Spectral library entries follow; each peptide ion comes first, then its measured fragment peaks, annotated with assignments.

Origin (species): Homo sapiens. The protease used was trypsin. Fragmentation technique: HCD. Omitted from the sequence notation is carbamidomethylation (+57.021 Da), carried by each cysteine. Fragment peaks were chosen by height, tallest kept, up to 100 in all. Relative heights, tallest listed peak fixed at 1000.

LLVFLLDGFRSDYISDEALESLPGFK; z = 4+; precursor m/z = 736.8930
{120.08, 189} immonium F
{129.10, 52} y1-H2O
{130.09, 27} y1-NH3
{136.08, 130} immonium Y
{147.11, 50} y1
{155.08, 91} int. PG
{157.13, 48} int. AL-CO
{185.06, 35} int. SD-H2O
{185.13, 35} int. AL
{199.18, 407} a2
{203.07, 126} int. SD
{215.14, 65} int. LE-CO
{217.08, 34} int. ES
{219.15, 105} int. VF-CO
{227.18, 475} b2
{233.17, 67} int. FL-CO
{243.13, 82} int. LE
{245.08, 119} int. DE
{247.15, 116} int. VF
{261.16, 71} int. FL
{274.16, 33}
{284.01, 78}
{289.16, 27}
{294.18, 107} y2
{302.15, 91} int. PGF
{312.16, 31}
{313.03, 78}
{316.12, 53} int. DEA
{326.24, 166} b3
{332.11, 127} int. SDE
{351.20, 73} y3
{360.23, 125} int. LVF
{374.25, 56} int. FLL
{403.15, 68} int. SDEA
{428.29, 30}
{430.25, 49} y4-H2O
{445.32, 48} a4
{448.26, 1000} y4
{473.31, 121} b4
{482.24, 65}
{487.33, 48}
{496.99, 42}
{509.99, 36}
{516.23, 34}
{519.25, 70}
{543.33, 26}
{558.40, 47} a5
{561.34, 123} y5
{563.26, 43}
{586.40, 113} b5
{590.90, 36}
{632.34, 65}
{648.37, 472} y6
{657.33, 29}
{678.29, 30}
{688.88, 54} b12++
{699.48, 44} b6
{726.33, 34}
{759.41, 88} y7-H2O
{770.42, 33} b13++
{770.92, 58} b13++ iso1
{777.42, 661} y7
{791.37, 32}
{792.38, 38}
{814.51, 27} b7
{841.36, 30}
{890.50, 292} y8
{904.47, 29}
{926.44, 27}
{954.43, 74}
{961.54, 110} y9
{963.49, 29}
{1039.51, 34}
{1041.47, 76}
{1051.53, 41}
{1067.52, 54}
{1090.59, 31} y10
{1150.59, 41}
{1156.51, 73}
{1157.49, 43}
{1170.51, 32}
{1171.53, 31}
{1174.70, 35} b10
{1180.60, 38}
{1214.59, 52}
{1269.57, 50}
{1270.60, 46}
{1285.53, 74}
{1292.64, 34} y12
{1313.65, 61}
{1327.68, 36}
{1357.57, 28}
{1376.76, 105} b12
{1382.66, 31}
{1398.65, 60}
{1426.75, 59}
{1511.72, 35}
{1539.82, 87} b13
{1652.95, 46}
{1653.90, 47}
Chance of being right: 99%